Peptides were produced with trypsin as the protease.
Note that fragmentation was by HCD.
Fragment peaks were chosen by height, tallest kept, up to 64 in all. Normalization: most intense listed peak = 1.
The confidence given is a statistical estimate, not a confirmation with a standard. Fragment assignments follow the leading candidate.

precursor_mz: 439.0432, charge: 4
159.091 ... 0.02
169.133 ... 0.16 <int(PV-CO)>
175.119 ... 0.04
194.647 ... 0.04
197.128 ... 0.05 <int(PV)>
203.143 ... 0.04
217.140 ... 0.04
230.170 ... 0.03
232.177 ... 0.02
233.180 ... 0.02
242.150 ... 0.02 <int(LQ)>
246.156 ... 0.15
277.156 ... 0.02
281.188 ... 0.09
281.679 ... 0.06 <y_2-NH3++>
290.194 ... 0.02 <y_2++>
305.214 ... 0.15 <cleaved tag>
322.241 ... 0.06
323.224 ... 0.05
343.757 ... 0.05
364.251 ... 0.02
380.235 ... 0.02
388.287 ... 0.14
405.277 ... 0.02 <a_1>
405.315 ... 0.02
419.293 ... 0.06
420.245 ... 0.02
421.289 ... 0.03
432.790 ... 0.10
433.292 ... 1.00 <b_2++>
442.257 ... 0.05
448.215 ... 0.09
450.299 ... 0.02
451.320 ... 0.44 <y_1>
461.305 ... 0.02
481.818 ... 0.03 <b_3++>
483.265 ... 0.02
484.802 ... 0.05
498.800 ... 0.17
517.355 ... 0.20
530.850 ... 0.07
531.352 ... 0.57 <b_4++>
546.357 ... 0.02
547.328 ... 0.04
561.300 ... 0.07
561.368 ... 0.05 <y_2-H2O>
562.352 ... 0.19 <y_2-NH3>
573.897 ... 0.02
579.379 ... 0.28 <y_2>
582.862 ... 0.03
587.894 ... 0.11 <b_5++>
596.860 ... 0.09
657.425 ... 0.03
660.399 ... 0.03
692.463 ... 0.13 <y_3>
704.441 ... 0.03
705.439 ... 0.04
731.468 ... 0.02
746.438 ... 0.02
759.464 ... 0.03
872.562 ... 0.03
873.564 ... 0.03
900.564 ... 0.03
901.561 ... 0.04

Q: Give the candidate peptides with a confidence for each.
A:
* [TMTpro]-QK[TMTpro]PVLQK[TMTpro] [0.98]

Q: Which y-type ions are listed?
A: y1, y2 and y3.

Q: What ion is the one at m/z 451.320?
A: m/z 451.320 is labelled y_1, which refers to the last residue (K), charge 1+.

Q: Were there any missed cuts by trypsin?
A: It has none.